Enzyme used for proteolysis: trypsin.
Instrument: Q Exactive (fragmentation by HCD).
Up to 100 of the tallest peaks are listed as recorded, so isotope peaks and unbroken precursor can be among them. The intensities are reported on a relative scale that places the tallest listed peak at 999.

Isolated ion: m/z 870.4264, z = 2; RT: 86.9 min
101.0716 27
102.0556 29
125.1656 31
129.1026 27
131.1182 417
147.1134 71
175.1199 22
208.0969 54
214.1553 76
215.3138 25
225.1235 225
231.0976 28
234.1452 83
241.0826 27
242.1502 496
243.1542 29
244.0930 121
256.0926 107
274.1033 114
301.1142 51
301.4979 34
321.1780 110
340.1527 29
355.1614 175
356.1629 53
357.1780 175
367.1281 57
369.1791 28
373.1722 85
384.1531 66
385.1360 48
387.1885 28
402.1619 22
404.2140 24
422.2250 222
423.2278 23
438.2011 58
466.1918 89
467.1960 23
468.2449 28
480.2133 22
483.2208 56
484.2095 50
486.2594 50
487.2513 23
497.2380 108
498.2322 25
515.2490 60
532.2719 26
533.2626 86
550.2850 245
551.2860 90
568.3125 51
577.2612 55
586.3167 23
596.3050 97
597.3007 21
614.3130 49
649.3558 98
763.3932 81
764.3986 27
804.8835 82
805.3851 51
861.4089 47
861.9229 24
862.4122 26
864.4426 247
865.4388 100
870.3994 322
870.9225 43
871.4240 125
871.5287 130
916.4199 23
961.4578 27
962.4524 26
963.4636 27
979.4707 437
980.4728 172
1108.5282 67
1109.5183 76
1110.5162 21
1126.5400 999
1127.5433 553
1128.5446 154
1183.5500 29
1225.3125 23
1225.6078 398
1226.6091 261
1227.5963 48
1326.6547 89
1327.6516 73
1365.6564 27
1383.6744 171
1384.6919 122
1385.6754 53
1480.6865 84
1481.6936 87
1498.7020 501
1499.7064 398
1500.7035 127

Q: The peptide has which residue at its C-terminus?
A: K, that is, lysine.

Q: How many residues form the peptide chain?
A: 16 residues.

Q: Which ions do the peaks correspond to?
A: 147.11 [y1], 234.15 [y2], 321.18 [y3], 422.23 [y4], 550.29 [y5], 649.36 [y6], 763.39 [y7], 864.44 [y8], 979.47 [y9], 1126.54 [y10], 1225.61 [y11], 1326.65 [y12], 1383.67 [y13], 1498.70 [y14], 242.15 [b2], 357.18 [b3], 515.25 [b5], 614.31 [b6], 129.10 [y1-H2O], 404.21 [y4-H2O], 532.27 [y5-H2O], 533.26 [y5-NH3], 961.46 [y9-H2O], 1108.53 [y10-H2O], 1109.52 [y10-NH3], 1365.66 [y13-H2O], 1480.69 [y14-H2O], 1481.69 [y14-NH3], 804.88 [y15-H2O++], 225.12 [b2-NH3], 340.15 [b3-NH3], 497.24 [b5-H2O], 596.31 [b6-H2O], 214.16 [a2], 487.25 [a5], 586.32 [a6], 861.92 [p-NH3++], 244.09 [int(QD)], 256.09 [int(DGT-H2O)], 274.10 [int(DGT)], 301.11 [int(QDG)], 373.17 [int(DGTV)], 402.16 [int(QDGT)], 101.07 [Q immonium], 243.15 [b2 M+1], 423.23 [y4 M+1], 551.29 [y5 M+1], 764.40 [y7 M+1], 805.39 [y15-H2O++ M+1], 865.44 [y8 M+1], 980.47 [y9 M+1], 1110.52 [y10-NH3 M+1], 1127.54 [y10 M+1], 1128.54 [y10 M+2], 1226.61 [y11 M+1], 1327.65 [y12 M+1], 1499.71 [y14 M+1], 1500.70 [y14 M+2]

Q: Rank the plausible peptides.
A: LQDGTVFDTNVQTSSK
Certainty: 99%

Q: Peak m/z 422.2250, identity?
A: The identity of the m/z 422.2250 peak is y4: the last 4 residues (TSSK), charge 1+.

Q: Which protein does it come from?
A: peptidylprolyl isomerase (FKBP3, A0A8V0YZ11, Gallus gallus), residues 364 to 379 (not unique: other genes encoding it, 1).